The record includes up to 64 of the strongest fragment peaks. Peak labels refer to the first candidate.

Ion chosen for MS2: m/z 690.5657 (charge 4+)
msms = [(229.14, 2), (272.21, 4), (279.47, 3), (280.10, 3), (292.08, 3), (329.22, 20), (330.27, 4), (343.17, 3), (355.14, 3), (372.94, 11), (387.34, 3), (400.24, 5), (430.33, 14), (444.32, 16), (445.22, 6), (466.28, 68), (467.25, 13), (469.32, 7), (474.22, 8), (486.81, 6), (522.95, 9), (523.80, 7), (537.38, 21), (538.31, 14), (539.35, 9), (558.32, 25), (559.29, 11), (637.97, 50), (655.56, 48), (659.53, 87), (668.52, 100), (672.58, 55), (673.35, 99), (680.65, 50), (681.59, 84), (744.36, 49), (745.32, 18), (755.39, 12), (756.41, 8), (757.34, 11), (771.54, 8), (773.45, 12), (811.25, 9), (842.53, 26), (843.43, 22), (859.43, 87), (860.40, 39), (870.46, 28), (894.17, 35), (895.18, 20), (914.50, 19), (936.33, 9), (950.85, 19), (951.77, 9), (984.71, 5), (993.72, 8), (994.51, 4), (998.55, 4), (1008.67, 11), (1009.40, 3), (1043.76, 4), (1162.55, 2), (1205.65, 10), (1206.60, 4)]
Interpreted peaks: y2 = 272.21 | y3 = 329.22 | b3-H2O = 355.14 | y7 2+ = 372.94 | b7 2+ = 387.34 | y8 2+ = 430.33 | y4 = 444.32 | y4 isotope = 445.22 | y9 2+ = 486.81 | y5 = 558.32 | y5 isotope = 559.29 | b19 3+ = 672.58 | y6 = 673.35 | y7 = 744.36 | y7 isotope = 745.32 | b7-H2O = 755.39 | y14 2+ = 757.34 | b7 = 773.45 | y8 = 859.43 | y8 isotope = 860.40 | b8-H2O = 870.46 | b17 2+ = 894.17 | y18 2+ = 936.33 | b18 2+ = 950.85 | y19 2+ = 993.72 | b20 2+ = 1043.76
Sequence: EDKSEAIDGNGEIKGENIDADNDGPR via the M+1 peak 65%; else EDKSEAIDGN(deam)GEIKGENIDADNDGPR 30%
Protein: Transcription regulatory protein SNF2 (SNF2, P22082)
Species: Saccharomyces cerevisiae
Neutral mass: 2758.234 Da (M+1 peak)

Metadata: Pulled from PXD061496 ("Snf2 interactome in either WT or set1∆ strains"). Organism: Saccharomyces cerevisiae. Experimental condition: material: Snf2-GFP affinity purification; extract: GFP nanobody pull-down, in-gel trypsin digest. Peptides were generated by digestion with trypsin. Measured on Orbitrap Fusion. Fragment masses are of low resolution, good to about 0.5 m/z.